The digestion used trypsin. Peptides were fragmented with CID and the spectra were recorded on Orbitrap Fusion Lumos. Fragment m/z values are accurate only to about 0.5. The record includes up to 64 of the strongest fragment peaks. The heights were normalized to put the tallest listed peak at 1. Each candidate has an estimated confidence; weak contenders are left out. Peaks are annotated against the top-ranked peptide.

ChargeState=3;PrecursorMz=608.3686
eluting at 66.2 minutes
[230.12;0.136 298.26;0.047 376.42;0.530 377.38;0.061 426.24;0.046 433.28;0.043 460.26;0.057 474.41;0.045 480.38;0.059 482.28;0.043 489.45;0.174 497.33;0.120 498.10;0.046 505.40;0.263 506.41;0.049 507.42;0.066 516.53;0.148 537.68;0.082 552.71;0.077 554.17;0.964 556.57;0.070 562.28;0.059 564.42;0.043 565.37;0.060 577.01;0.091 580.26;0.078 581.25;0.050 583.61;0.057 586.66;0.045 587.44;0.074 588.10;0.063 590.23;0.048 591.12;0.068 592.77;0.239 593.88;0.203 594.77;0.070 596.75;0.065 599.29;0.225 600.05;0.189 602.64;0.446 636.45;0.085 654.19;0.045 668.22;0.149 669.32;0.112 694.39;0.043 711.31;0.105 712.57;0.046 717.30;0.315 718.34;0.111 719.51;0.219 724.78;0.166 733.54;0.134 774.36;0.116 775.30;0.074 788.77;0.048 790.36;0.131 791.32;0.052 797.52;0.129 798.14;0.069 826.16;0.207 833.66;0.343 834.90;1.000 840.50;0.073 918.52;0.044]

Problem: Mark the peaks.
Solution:
- 376.42: y1
- 377.38: y1 iso1
- 489.45: y2
- 554.17: y5(2+)
- 636.45: y3
- 668.22: b7(2+)
- 717.30: b4
- 718.34: b4 iso1
- 724.78: b8(2+) or y8-18(2+)
- 733.54: y8(2+)

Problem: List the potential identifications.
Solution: (+229.16)-QEDDK(+229.16)LFLK(+229.16) - secure

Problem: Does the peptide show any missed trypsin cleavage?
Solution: 1; cleavage was missed after K5.

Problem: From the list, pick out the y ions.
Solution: y1, y2, y3, y5 and y8.